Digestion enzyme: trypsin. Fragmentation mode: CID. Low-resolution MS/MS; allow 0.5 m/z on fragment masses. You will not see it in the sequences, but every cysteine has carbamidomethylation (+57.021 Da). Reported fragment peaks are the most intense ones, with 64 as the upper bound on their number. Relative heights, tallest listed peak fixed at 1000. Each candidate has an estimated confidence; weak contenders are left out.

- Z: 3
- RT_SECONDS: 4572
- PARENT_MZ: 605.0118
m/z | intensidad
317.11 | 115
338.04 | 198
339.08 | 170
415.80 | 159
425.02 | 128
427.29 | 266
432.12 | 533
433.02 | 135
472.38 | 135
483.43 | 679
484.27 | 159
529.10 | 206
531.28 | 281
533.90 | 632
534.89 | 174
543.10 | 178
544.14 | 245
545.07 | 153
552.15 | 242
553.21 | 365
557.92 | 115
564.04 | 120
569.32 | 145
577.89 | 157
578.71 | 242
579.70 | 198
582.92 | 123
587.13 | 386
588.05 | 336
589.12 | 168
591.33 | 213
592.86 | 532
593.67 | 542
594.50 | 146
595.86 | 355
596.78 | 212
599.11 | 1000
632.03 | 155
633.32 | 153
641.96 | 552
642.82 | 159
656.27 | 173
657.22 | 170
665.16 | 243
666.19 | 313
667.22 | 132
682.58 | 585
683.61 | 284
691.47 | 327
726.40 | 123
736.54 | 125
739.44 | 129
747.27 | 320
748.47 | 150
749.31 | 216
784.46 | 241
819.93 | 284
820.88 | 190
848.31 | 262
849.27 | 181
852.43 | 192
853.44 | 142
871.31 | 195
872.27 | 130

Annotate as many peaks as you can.
317.11: y(3)+ +AAR; 432.12: y(4)+ +D; 531.28: y(5)+ +V; 747.27: y(7)+ +DT; 848.31: y(8)+ +T; 739.44: b(7)+; 852.43: b(8)+ +L; 483.43: b(9)++ +L; 533.90: b(10)++ +T; 591.33: b(11)++ +D; 641.96: b(12)++ +T; 691.47: b(13)++ +V; 784.46: b(15)++ +DA; 819.93: b(16)++ or y(16)-H2O++; 599.11: precursor-H2O+++; 433.02: y(4)+ iso1; 748.47: y(7)+ iso1; 849.27: y(8)+ iso1

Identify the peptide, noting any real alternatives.
RGLIAIDLLTDTVDAAR [confident]

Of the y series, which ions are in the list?
y3, y4, y5, y7 and y8.

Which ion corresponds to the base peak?
The peak at m/z 599.11 belongs to precursor-H2O+++, i.e. the whole peptide after loss of water.